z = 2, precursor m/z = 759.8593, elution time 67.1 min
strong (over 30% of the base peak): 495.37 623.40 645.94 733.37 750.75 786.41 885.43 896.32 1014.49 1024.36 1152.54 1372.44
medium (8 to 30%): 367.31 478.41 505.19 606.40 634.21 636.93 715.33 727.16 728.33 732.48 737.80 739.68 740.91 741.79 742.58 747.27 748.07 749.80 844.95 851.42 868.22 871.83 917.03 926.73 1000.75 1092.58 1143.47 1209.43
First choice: DIFEEVYQQGYK (0.99)
Mods: none
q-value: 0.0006
Residues whose order the peaks leave open: D1-I2
Fragment assignments:
- y3, 367.31
- y4, 495.37
- y5, 623.40
- y6, 786.41
- y7, 885.43
- y8, 1014.49
- y9, 1143.47
- y10 2+, 645.94
- b4, 505.19
- b5, 634.21
- b6, 733.37
- b7, 896.32
- b8, 1024.36
- b9, 1152.54
- b10, 1209.43
- b11, 1372.44
- y10-H2O 2+, 636.93
- b6-H2O, 715.33
- a5 or y5-NH3, 606.40
- precursor-H2O 2+, 750.75

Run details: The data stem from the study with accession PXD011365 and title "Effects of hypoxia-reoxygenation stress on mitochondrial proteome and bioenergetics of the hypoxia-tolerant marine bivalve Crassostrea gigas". The sample originates from Magallana gigas. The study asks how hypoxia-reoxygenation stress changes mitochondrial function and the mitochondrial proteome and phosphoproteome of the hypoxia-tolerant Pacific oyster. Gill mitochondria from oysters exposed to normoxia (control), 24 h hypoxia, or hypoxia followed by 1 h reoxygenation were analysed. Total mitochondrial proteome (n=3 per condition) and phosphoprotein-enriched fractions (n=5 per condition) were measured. Recorded for this sample: material: gill mitochondria. Digestion protease: trypsin. Precursors were fragmented using CID. Fragment m/z values are accurate only to about 0.5.